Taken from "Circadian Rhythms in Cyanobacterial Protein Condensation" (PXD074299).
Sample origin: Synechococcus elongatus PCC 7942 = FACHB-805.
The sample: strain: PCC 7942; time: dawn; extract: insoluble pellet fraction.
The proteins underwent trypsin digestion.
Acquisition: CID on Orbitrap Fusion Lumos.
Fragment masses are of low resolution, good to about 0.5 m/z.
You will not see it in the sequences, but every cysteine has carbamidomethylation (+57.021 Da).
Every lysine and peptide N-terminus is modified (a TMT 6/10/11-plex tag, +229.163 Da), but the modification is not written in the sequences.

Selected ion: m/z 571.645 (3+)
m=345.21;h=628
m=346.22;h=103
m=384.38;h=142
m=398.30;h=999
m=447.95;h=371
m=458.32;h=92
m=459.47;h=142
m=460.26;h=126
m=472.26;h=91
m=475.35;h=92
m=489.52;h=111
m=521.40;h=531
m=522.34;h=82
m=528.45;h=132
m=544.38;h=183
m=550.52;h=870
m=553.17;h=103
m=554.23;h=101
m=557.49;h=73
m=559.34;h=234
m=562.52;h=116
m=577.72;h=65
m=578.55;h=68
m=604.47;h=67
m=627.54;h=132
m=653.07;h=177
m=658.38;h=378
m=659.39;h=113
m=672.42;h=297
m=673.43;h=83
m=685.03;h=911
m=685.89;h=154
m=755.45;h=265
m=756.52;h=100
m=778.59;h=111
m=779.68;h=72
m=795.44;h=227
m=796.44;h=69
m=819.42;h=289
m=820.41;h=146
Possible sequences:
1) EVAEHVM[+15.9949]LVDLGR: near certain, 99%
Modified residues: oxidation on M7
Formula: C71[13C]4H126N19[15N]O23S
Monoisotopic mass: 1711.9130 Da
Matched intensity: 63%
Cleavages seen: 8 of 12
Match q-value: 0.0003
Observed mass: 1711.913 Da
Identified fragments:
ion	m/z
y3+	345.21
b5++	398.30
b6++	447.95
b2+	458.32
b7++	521.40
y9++	528.45
y5+	559.34
b8++	577.72
b9++	627.54
b4+	658.38
b4+ isotope	659.39
y6+	672.42
y6+ isotope	673.43
b10++	685.03
b5+	795.44
b5+ isotope	796.44
y7+	819.42
y7+ isotope	820.41